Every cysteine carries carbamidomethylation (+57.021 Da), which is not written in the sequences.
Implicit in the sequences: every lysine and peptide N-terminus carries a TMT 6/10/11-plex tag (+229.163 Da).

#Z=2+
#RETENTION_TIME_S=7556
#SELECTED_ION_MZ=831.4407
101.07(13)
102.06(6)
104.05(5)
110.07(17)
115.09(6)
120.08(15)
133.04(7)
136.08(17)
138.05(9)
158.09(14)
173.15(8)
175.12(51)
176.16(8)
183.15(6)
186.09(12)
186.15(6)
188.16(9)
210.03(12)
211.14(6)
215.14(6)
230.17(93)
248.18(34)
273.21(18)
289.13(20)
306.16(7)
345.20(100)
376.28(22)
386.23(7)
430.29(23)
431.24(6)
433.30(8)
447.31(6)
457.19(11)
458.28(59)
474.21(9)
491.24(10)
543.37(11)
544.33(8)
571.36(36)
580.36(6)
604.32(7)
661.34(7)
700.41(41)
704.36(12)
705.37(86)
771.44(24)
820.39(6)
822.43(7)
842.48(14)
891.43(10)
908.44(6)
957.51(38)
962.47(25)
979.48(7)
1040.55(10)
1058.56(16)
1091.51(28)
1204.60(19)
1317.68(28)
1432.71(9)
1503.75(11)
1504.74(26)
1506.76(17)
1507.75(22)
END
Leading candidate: DLIEAADTIGQMR
Assignment confidence: confident
Next best: nothing close
Molecular formula: C67[13C]4H121N18[15N]O24S | Theoretical neutral mass: 1660.8657 Da | Cleavages seen: 11 of 12
Peak labels: y1+ (175.12) | y2+ (306.16) | y4+ (491.24) | y5+ (604.32) | y6+ (705.37) | y7+ (820.39) | y8+ (891.43) | y9+ (962.47) | y10+ (1091.51) | y11+ (1204.60) | y12+ (1317.68) | b1+ (345.20) | b2+ (458.28) | b3+ (571.36) | b4+ (700.41) | b5+ (771.44) | b6+ (842.48) | b7+ (957.51) | b8+ (1058.56) | y1-NH3+ (158.09) | y2-NH3+ (289.13) | y4-NH3+ (474.21) | b8-H2O+ (1040.55) | a2+ (430.29) | a3+ (543.37) | prec-H2O++ (822.43) | int. GQ (186.09) | int. TI (215.14) | imm(Q) (101.07) | imm(E) (102.06) | imm(M) (104.05) | tag ion (230.17)

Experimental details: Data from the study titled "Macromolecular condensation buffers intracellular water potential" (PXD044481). Biological source: Mus musculus. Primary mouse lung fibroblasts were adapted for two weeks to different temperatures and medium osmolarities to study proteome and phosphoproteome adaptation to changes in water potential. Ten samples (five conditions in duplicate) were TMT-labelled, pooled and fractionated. Sample details: material: primary lung fibroblasts; tmt channels: control, hypoosmotic, hyperosmotic, low temperature, high temperature (duplicates) mixed in one run. Digestion protease: trypsin. How were the spectra acquired? On Q Exactive, using HCD.